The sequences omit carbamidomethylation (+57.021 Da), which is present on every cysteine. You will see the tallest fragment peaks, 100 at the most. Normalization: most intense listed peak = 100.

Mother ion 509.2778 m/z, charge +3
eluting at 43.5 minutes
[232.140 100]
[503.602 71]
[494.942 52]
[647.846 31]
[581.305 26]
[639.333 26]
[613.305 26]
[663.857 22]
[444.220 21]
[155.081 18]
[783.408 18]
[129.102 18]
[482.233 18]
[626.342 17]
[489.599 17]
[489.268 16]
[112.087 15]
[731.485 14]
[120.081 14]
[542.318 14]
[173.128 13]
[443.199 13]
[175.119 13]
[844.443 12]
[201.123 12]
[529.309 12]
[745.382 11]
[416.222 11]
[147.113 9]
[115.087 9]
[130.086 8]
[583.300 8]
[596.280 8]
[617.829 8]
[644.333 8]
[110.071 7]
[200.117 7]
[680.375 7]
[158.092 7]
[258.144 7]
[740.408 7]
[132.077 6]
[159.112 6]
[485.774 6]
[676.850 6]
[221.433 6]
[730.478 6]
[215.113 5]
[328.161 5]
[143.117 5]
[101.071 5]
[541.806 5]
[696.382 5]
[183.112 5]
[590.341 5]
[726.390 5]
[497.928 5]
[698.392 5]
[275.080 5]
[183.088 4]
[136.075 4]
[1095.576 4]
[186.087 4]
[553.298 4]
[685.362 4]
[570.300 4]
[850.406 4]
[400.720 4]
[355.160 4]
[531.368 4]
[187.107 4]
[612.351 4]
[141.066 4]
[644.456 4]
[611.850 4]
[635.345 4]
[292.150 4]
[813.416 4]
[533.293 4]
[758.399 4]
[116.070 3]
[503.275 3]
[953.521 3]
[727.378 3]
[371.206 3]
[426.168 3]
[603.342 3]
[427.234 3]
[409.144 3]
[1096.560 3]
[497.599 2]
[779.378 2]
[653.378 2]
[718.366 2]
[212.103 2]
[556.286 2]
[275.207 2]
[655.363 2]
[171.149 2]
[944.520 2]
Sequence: [+43.0058]-RGGELGISLRPDGR
Confidence: very strong
Chemical formula: C62H108N24O21
Calculated monoisotopic mass: 1524.8121 Da
Share of listed intensity explained: 53%
Bond coverage: 11 of 13
Protein's organism: Homo sapiens
Precursor neutral mass: 1524.812 Da
Stretches of unproven order: G3-E4, L9-R10
Peak labels: immonium R-NH3 (112.087) | y_1-NH3 (158.092) | int IS-CO (173.128) | y_1 (175.119) | int IS-H2O (183.112) | b_1 (200.117) | int IS (201.123) | y_2-NH3 (215.113) | y_2 (232.140) | int GIS (258.144) | y_5-NH3++ (292.150) | y_7++ (400.720) | b_4-NH3 (426.168) | b_4 (443.199) | y_4 (444.220) | y_9++ (485.774) | prec-H2O+++ (503.275) | prec-NH3+++ (503.602) | b_10-NH3++ (533.293) | b_10++ (541.806) | y_10++ (542.318) | b_5 (556.286) | y_5-NH3 (583.300) | b_11++ (590.341) | b_6-NH3 (596.280) | b_6 (613.305) | y_12-H2O++ (626.342) | y_12++ (635.345) | b_12-NH3++ (639.333) | b_12++ (647.846) | y_13++ (663.857) | y_6-NH3 (696.382) | a_7 (698.392) | b_7 (726.390) | y_7-NH3 (783.408) | b_8 (813.416) | y_9-NH3 (953.521)

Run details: The sample was prepared from Homo sapiens. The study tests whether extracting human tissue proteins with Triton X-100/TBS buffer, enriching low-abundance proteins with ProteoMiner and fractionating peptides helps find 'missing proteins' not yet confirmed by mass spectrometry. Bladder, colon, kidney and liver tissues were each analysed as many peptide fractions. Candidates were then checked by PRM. Sample conditions: material: liver tissue; method: LC-MS/MS, Q Exactive HF. Tandem mass spectra were obtained by HCD.